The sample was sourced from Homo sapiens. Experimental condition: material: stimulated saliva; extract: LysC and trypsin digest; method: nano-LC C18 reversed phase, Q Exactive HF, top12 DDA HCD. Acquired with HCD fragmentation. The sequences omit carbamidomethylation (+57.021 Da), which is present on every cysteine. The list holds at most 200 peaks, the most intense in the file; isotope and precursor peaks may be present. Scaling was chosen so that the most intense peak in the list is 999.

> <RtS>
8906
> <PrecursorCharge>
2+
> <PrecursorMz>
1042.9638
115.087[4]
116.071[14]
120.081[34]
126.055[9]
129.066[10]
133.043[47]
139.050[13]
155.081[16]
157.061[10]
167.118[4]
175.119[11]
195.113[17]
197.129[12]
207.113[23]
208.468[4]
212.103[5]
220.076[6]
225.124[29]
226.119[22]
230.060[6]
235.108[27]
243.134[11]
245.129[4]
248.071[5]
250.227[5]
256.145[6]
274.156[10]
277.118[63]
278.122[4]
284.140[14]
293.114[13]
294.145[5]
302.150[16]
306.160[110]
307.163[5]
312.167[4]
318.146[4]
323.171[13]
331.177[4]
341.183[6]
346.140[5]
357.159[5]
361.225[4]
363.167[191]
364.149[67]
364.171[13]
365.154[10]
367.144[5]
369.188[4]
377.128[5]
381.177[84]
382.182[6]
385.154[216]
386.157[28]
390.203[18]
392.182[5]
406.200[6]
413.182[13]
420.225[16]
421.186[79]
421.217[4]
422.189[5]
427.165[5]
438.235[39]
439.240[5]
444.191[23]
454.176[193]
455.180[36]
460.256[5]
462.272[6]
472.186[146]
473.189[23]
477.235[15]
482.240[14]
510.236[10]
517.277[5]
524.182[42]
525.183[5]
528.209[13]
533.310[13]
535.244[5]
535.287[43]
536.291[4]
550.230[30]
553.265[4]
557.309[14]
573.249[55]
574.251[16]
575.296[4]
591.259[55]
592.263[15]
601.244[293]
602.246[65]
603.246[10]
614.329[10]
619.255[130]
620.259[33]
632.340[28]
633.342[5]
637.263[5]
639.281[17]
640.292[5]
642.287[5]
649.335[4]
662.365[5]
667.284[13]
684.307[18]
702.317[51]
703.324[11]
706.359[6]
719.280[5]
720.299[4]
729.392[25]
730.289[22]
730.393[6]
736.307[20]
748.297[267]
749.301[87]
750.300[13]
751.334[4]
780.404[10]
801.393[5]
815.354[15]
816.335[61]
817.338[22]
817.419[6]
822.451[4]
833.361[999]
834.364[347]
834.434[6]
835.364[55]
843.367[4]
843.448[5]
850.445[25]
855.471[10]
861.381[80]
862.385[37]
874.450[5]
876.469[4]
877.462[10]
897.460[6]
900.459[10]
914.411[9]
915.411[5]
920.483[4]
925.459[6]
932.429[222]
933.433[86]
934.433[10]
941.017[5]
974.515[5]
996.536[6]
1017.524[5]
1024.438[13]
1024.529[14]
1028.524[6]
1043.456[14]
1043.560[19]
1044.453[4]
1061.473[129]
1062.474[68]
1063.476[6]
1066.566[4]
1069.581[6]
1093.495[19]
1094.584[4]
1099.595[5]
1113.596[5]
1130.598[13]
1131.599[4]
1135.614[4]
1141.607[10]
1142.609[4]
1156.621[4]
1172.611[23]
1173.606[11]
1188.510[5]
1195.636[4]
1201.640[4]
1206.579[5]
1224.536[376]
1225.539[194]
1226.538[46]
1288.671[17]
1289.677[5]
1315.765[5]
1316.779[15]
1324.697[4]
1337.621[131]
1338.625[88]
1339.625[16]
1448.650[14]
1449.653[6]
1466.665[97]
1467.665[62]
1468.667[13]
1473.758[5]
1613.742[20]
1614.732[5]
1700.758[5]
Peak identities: 306.160 -> y2 | 421.186 -> y3 | 550.230 -> y4 | 736.307 -> y5 | 833.361 -> y6 | 932.429 -> y7 | 1061.473 -> y8 | 1224.536 -> y9 | 1337.621 -> y10 | 1466.665 -> y11 | 1613.742 -> y12 | 1700.758 -> y13 | 225.124 -> b2 | 385.154 -> b3 | 472.186 -> b4 | 619.255 -> b5 | 748.297 -> b6 | 861.381 -> b7 | 1024.438 -> b8 | 719.280 -> y5-NH3 | 815.354 -> y6-H2O | 816.335 -> y6-NH3 | 1448.650 -> y11-H2O | 207.113 -> b2-H2O | 367.144 -> b3-H2O | 454.176 -> b4-H2O | 601.244 -> b5-H2O | 730.289 -> b6-H2O | 843.367 -> b7-H2O | 197.129 -> a2 | 357.159 -> a3 | 444.191 -> a4 | 591.259 -> a5 | 720.299 -> a6 | 220.076 -> int CS-CO | 230.060 -> int CS-H2O | 235.108 -> int SF | 243.134 -> int EI | 248.071 -> int CS | 256.145 -> int PW-CO | 277.118 -> int FE | 284.140 -> int PW | 293.114 -> int YE | 346.140 -> int SFE-H2O | 364.149 -> int SFE | 390.203 -> int FEI | 392.182 -> int YEV | 406.200 -> int EIY | 413.182 -> int PWE | 477.235 -> int SFEI | 524.182 -> int CSFE | 528.209 -> int PWED | 535.244 -> int EIYE | 553.265 -> int FEIY | 684.307 -> int PWEDR | 120.081 -> immonium F | 133.043 -> immonium C(cam) | 278.122 -> int FE+i | 307.163 -> y2+i | 365.154 -> int SFE+i | 386.157 -> b3+i | 422.189 -> y3+i | 455.180 -> b4-H2O+i | 473.189 -> b4+i | 525.183 -> int CSFE+i | 592.263 -> a5+i | 602.246 -> b5-H2O+i | 603.246 -> b5-H2O+2i | 620.259 -> b5+i | 749.301 -> b6+i | 750.300 -> b6+2i | 817.338 -> y6-NH3+i | 834.364 -> y6+i | 835.364 -> y6+2i | 862.385 -> b7+i | 933.433 -> y7+i | 934.433 -> y7+2i | 1062.474 -> y8+i | 1063.476 -> y8+2i | 1225.539 -> y9+i | 1226.538 -> y9+2i | 1338.625 -> y10+i | 1339.625 -> y10+2i | 1449.653 -> y11-H2O+i | 1467.665 -> y11+i | 1468.667 -> y11+2i | 1614.732 -> y12+i
Candidate: (pyro)-QLCSFEIYEVPWEDRM
How sure: 99%
Theoretical neutral mass: 2083.9019 Da; Error: +5.3 ppm; Backbone bonds with an ion: 13 of 15; Observed mass: 2083.913 Da; Order not shown by the fragments: Q1-L2, R15-M16